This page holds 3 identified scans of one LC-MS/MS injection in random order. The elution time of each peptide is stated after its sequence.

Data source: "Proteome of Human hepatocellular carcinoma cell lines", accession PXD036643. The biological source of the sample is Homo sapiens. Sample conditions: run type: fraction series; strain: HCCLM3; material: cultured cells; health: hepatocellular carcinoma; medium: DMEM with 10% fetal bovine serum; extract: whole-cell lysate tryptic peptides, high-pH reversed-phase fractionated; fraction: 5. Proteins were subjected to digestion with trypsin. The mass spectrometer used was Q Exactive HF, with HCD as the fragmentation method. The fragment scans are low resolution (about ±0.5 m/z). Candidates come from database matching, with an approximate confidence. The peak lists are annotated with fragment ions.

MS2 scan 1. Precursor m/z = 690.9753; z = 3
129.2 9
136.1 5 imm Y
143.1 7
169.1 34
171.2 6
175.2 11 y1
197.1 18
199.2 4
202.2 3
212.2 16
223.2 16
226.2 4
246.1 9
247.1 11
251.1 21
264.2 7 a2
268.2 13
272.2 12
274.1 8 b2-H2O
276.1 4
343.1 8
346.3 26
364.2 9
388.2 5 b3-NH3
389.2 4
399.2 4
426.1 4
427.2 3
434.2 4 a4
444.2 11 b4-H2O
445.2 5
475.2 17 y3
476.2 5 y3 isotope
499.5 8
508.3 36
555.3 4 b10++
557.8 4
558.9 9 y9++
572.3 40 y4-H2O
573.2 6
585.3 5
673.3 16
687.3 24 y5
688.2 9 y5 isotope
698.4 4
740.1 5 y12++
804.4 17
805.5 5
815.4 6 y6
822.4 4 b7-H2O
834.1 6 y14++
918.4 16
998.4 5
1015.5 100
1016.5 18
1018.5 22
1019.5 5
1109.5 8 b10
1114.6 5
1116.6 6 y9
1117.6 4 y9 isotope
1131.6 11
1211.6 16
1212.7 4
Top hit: QYLGMSC[+57.0215]DGPFKPDHYR, 99%
Retention time: 43.3 min

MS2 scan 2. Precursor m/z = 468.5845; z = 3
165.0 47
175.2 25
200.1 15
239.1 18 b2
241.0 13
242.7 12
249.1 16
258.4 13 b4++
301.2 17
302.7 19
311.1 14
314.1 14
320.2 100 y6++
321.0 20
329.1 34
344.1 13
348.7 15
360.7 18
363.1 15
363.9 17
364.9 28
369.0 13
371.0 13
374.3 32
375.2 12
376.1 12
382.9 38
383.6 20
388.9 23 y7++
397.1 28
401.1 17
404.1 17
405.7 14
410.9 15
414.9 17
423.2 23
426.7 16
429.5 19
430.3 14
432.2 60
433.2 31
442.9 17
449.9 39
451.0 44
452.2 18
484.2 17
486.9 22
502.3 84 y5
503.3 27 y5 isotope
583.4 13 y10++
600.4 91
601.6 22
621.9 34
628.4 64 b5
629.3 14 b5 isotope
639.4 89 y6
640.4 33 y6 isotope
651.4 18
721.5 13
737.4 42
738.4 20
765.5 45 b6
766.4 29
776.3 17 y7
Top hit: THLYIHHAIDLA, 99%
Retention time: 10.2 min

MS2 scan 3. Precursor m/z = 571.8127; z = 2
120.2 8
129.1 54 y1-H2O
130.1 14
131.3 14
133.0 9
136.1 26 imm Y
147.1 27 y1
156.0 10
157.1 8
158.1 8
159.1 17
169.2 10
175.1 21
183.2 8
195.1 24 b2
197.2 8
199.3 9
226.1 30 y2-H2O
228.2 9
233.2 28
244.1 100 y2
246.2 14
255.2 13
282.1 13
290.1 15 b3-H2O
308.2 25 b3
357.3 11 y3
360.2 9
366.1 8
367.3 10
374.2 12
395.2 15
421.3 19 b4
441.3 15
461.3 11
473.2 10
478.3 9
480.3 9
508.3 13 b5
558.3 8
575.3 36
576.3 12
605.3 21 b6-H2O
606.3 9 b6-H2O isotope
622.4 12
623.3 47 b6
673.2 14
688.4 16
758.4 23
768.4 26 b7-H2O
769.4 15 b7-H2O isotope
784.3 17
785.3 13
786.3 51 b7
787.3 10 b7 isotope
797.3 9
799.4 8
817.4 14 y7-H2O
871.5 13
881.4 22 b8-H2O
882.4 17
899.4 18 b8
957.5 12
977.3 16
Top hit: HGLISDYIPK, 99%
Retention time: 47.8 min